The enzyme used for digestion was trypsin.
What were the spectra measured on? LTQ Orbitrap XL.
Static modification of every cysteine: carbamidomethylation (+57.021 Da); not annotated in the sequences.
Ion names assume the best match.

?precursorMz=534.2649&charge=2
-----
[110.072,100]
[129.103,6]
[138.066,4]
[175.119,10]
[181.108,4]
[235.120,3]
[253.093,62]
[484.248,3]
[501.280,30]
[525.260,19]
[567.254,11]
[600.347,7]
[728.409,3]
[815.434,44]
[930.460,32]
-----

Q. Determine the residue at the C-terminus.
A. R = arginine.

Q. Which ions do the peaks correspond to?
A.
- 110.072: imm H
- 175.119: y1
- 253.093: b2
- 484.248: y4-NH3
- 501.280: y4
- 525.260: precursor-H2O++
- 567.254: b5
- 600.347: y5
- 728.409: y6
- 815.434: y7
- 930.460: y8

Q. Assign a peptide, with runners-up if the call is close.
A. HDSQVPQTR
Confidence: 0.99

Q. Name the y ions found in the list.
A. y1, y4, y5, y6, y7 and y8.

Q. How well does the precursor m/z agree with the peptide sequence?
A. Compared with the calculated m/z (534.2651), the error amounts to -0.3 ppm.